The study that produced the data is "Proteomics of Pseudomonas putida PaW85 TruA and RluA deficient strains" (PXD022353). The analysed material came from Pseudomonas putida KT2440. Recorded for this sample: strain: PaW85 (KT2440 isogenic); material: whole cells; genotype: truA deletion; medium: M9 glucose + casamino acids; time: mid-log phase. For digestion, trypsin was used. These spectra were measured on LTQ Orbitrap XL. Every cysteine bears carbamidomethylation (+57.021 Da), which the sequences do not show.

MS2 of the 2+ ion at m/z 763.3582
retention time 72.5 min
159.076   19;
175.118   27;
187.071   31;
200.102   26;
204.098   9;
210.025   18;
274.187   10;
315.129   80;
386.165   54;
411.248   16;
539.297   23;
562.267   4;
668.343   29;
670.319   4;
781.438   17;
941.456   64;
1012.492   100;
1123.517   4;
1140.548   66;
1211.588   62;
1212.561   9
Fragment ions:
- y8, 1012.492
- b3, 315.129
- y9, 1140.548
- y7, 941.456
- y10, 1211.588
- b4, 386.165
- b2, 187.071
- y5, 668.343
- y1, 175.118
- internal AQ, 200.102
- y4, 539.297
- a2, 159.076
- y3, 411.248
- y2, 274.187
- y11++, 670.319
- y9-NH3, 1123.517
- y9-NH3++, 562.267
Candidates: {"DAQAQACIEQHVR": "probable"}
Elemental formula: C61H100N22O22S
Calculated mass: 1524.7103 Da
Error: -5.6 ppm
Share of listed intensity explained: 92%
Cleavages seen: 10 of 12
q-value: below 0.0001
Source protein: DUF2076 domain-containing protein (PP_4770, Q88DQ3)
Neutral mass: 1524.702 Da
Residues whose order the peaks leave open: D1-A2, C7-I8